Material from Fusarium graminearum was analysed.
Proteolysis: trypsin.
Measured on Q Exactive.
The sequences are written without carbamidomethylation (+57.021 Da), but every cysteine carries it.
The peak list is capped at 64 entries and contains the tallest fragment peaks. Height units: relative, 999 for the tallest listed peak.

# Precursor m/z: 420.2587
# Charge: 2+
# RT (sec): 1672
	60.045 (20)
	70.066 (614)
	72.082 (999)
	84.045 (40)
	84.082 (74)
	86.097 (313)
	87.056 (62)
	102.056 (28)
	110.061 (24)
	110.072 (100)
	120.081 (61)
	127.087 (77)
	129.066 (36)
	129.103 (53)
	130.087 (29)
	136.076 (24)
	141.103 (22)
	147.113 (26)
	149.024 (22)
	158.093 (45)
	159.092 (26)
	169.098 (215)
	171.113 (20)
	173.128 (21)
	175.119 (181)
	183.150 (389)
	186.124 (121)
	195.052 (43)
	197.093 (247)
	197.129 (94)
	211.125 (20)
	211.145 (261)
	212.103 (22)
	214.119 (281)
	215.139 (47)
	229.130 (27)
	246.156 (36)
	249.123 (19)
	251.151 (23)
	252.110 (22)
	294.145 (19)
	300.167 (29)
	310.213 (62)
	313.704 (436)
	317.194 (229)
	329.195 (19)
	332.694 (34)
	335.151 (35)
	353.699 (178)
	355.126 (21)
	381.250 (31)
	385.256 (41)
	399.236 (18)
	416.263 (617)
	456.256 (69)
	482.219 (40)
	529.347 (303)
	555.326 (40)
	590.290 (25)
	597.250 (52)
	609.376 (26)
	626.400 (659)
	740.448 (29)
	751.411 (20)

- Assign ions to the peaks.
  175.12 = y1 +R, 246.16 = y2 +A, 317.19 = y3 +A, 416.26 = y4 +V, 529.35 = y5 +L, 626.40 = y6 +P, 313.70 = y6 2+, 740.45 = y7 +N, 214.12 = b2 +VN, 158.09 = y1-NH3, 229.13 = y2-NH3, 300.17 = y3-NH3, 399.24 = y4-NH3, 609.38 = y6-NH3, 197.09 = b2-NH3, 294.15 = b3-NH3, 186.12 = a2, 171.11 = VA internal, 183.15 = PL-CO internal, 211.15 = PL internal, 212.10 = NP internal, 310.21 = PLV internal, 381.25 = PLVA internal, 70.07 = P immonium, 72.08 = V immonium, 86.10 = L/I immonium, 87.06 = N immonium

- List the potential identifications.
  1. VNPLVAAR, probability 99%

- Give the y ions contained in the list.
  y1, y2, y3, y4, y5, y6 and y7.